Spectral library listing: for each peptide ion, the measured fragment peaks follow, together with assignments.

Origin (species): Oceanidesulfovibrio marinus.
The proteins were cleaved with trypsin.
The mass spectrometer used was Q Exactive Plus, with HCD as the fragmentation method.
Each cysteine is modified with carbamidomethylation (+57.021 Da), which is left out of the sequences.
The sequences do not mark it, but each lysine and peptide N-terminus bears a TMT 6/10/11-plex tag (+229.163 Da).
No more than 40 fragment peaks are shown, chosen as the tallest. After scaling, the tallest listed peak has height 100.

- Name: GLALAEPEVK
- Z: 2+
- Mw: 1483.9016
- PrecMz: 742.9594
                  mz    RelativeIntensity           assignment
             120.081                 10.2
             185.734                  6.6
             185.744                  5.9
             230.170                 43.3           intact tag
             248.180                  7.7
             287.191                 16.5                   b1
             372.280                 12.1                   a2
             376.275                 53.5                   y1
             400.275                 34.2                   b2
             429.203                 13.0
             443.317                  6.0                   a3
             464.721                 25.7
             465.223                 28.0
             471.312                 45.8                   b3
             475.344                 30.9                   y2
             507.765                  5.8
             521.263                  7.6
             521.765                 15.3
             556.403                  6.0                   a4
             584.397                 42.4                   b4
             655.434                 35.3                   b5
             701.439                100.0                   y4
             733.951                 11.6             p-H2O 2+
             756.479                  7.9                   a6
             771.408                  5.6
             772.414                  5.7
             784.476                 72.0                   b6
             812.474                  5.8               y5-H2O
             830.484                 18.9                   y5
             901.521                 29.6                   y6
             957.491                  6.5
            1010.572                 12.4                   b8
            1014.604                 14.1                   y7
            1085.640                 18.1                   y8
            1109.644                  7.9                   b9
            1255.749                  7.3
            1326.784                 15.2
            1327.784                 24.6
            1329.792                 14.0
            1330.794                 16.8
END
Conf.: very strong

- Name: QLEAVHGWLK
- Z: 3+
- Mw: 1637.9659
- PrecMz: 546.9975
                  mz    RelativeIntensity           assignment
             110.072                100.0           H immonium
             120.081                 15.6
             136.076                  6.3
             175.119                  4.8
             195.088                 12.8               int HG
             221.079                  2.9
             221.128                 18.8
             230.170                 15.6           intact tag
             244.108                  2.9               int GW
             248.181                  7.0
             249.123                 13.1
             358.229                  5.2                   b1
             376.276                 41.8                   y1
             408.198                  9.1
             426.258                  4.6
             431.604                  3.6
             435.263                 22.5                y5 2+
             440.266                  4.2
             454.263                 18.2                b6 2+
             471.313                  4.8                   b2
             482.774                 24.6                b7 2+
             489.360                 40.6                   y2
             514.810                  3.2
             538.837                  8.1
             541.835                  3.6
             561.817                  6.2
             575.814                  3.4                b8 2+
             600.355                 16.5                   b3
             604.387                 10.2
             646.902                  4.1
             671.393                 40.4                   b4
             675.439                 16.7                   y3
             732.461                 49.7                   y4
             741.423                  3.2
             741.929                  3.8
             742.464                  4.2                   a5
             770.461                 45.4                   b5
             834.422                  5.4
             846.514                  6.9
             869.519                  5.3                   y5
END
Conf.: very strong